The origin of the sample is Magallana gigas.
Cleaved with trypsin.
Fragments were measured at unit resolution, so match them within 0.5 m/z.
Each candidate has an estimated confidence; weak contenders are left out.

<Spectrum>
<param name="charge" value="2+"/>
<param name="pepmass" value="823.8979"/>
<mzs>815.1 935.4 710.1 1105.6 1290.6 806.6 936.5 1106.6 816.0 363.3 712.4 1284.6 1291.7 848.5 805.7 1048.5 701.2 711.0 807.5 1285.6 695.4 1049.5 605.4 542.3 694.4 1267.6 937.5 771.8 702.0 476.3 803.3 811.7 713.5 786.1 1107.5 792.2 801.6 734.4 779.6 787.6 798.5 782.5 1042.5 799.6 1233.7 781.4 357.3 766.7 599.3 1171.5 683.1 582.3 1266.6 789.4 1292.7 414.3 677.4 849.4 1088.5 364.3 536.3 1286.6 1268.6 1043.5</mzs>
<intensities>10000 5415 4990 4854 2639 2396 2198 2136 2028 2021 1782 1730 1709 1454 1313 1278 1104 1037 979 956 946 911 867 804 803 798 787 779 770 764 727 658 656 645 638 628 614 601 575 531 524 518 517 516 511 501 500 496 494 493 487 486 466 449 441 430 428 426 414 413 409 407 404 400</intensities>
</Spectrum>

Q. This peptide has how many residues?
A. 15 amino acid residues.

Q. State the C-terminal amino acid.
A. That is lysine (K).

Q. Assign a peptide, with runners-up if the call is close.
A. DLQGQGLSNEEISEK, probability 99%

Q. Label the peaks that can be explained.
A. 357.3: b3+ | 363.3: y3+ | 364.3: y3+ 13C | 414.3: b4+ | 476.3: y4+ | 542.3: b5+ | 582.3: b6-NH3+ | 599.3: b6+ | 605.4: y5+ | 694.4: b7-H2O+ | 695.4: b7-NH3+ | 710.1: y13++ | 712.4: b7+ | 713.5: b7+ 13C | 734.4: y6+ | 781.4: b8-H2O+ | 782.5: b8-NH3+ | 815.1: parent-H2O++ | 848.5: y7+ | 849.4: y7+ 13C | 935.4: y8+ | 936.5: y8+ 13C | 1042.5: b10+ | 1043.5: b10+ 13C | 1048.5: y9+ | 1049.5: y9+ 13C | 1088.5: y10-NH3+ | 1105.6: y10+ | 1106.6: y10+ 13C | 1171.5: b11+ | 1233.7: y11+ | 1266.6: b12-H2O+ | 1267.6: b12-NH3+ | 1268.6: b12-NH3+ 13C | 1284.6: b12+ | 1285.6: b12+ 13C | 1290.6: y12+ | 1291.7: y12+ 13C

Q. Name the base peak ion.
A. m/z 815.1 is assigned as parent-H2O++, that is, the whole peptide after loss of water.